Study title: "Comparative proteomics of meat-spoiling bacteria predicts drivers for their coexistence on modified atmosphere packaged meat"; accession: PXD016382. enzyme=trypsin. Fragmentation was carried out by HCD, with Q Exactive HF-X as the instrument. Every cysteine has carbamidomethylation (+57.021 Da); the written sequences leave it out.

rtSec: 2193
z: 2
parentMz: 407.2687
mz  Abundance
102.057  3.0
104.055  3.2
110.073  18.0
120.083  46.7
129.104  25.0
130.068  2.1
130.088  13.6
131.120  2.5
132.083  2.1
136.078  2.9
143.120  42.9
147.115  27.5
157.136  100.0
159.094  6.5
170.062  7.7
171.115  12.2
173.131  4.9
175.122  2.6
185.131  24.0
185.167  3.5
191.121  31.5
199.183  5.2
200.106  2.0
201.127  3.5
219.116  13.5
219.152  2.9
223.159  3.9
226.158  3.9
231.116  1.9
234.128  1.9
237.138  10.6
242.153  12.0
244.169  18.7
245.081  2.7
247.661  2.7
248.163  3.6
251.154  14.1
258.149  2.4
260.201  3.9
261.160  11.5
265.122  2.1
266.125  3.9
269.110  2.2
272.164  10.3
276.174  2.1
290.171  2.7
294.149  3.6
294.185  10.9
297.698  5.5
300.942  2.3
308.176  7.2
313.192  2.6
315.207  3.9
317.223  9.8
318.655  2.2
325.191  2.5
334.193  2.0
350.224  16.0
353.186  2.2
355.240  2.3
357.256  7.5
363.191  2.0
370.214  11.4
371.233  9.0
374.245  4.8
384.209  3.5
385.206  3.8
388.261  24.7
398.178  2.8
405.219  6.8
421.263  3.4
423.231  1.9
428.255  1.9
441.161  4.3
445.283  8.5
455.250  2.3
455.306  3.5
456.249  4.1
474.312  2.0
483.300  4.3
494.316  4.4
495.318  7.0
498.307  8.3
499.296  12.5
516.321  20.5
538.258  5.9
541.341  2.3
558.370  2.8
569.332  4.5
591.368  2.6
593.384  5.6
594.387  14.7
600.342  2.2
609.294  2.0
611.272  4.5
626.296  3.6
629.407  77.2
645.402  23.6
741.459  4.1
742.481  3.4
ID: AIIQAGIK [high]
Modifications: none
Calculated mass: 812.5120 Da
Error: +13.3 ppm
Share of listed intensity explained: 41%
Bond coverage: 6 of 7
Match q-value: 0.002
Source protein: ComE operon protein 2 (BTBSAS_110022, A0A291KHQ2)
Protein positions: 104-111
Residues whose order the peaks leave open: A1-I2
Assigned peaks: 129.104: y1-H2O, 130.088: y1-NH3, 147.115: y1, 157.136: a2, 185.131: b2, 242.153: AGI internal, 260.201: y2, 313.192: IQA internal, 315.207: y6²⁺, 317.223: y3, 355.240: IIQ internal, 370.214: IQAG internal, 371.233: y4-NH3, 388.261: y4, 499.296: y5-NH3, 516.321: y5, 629.407: y6
Further peaks fit a co-eluting peptide: AFVHLPK [z=2] - 219.116: b2, 244.169: y2, 357.256: y3, 455.250: b4, 494.316: y4, 593.384: y5